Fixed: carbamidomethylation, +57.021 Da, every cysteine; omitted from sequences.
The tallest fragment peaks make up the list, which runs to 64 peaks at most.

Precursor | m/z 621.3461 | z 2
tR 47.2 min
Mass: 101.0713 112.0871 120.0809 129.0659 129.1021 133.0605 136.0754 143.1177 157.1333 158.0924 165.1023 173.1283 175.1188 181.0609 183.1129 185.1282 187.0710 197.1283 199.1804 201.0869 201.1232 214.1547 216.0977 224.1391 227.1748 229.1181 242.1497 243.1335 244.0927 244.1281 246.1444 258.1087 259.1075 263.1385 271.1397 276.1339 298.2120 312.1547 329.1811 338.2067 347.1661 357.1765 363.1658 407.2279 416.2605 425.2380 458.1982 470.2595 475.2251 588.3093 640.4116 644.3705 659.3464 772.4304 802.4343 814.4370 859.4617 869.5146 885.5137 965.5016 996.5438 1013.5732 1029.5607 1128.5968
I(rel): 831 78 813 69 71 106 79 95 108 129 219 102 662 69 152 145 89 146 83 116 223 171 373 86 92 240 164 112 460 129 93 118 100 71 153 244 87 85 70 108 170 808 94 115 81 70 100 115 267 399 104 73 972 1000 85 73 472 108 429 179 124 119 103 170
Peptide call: IDQLLAIQGDR
ID confidence: 99%
Could also be: nothing close
Elemental formula: C53H92N16O18 | Calculated monoisotopic mass: 1240.6776 Da | Intensity explained: 63% | Backbone bonds with an ion: 9 of 10 | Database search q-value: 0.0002 | Precursor neutral mass: 1240.678 Da | Order not shown by the fragments: G9-D10
Identified fragments:
mz,ion
175.1188,y1
347.1661,y3
475.2251,y4
588.3093,y5
659.3464,y6
772.4304,y7
885.5137,y8
1013.5732,y9
1128.5968,y10
229.1181,b2
357.1765,b3
470.2595,b4
158.0924,y1-NH3
458.1982,y4-NH3
996.5438,y9-NH3
201.1232,a2
329.1811,a3
157.1333,int. LA-CO
185.1282,int. LA
199.1804,int. LL-CO
214.1547,int. QL-CO
216.0977,int. DQ-CO
227.1748,int. LL
242.1497,int. QL
244.0927,int. DQ
298.2120,int. LLA
101.0713,immonium Q
112.0871,immonium R-NH3

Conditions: The sample originates from Synechococcus elongatus PCC 7942 = FACHB-805. Experimental condition: strain: PCC 7942; material: isolated thylakoid membranes; genotype: wild type; medium: BG11; treatment: growth light (40 µmol photons m-2 s-1); time: 14 days. For digestion, trypsin was used. Measured on Q Exactive.